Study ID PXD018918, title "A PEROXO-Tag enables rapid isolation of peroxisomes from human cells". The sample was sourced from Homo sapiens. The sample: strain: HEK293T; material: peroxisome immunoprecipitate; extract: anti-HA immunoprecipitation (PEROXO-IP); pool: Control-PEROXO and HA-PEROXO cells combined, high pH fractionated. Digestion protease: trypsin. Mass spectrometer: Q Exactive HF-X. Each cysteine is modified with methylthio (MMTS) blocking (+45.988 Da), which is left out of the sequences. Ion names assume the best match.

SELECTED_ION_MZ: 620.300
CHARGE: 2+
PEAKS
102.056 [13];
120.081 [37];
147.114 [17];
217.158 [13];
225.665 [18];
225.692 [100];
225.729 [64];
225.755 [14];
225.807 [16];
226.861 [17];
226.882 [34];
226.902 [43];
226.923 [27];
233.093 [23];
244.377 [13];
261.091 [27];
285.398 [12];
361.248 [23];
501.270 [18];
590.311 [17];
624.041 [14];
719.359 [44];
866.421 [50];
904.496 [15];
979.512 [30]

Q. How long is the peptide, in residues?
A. Residue count: 10.

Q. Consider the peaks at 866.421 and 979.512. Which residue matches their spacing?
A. Delta = 113.091; match: leucine or isoleucine (L/I) (residue mass 113.084).

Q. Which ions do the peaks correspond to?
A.
mz,ion
147.114,y1
590.311,y5
719.359,y6
866.421,y7
979.512,y8
261.091,b2
102.056,a1
233.093,a2
120.081,immonium F

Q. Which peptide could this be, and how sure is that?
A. EMIFEDTNLK - confident, 99%

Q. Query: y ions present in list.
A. y1, y5, y6, y7 and y8.

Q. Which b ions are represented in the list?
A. b2.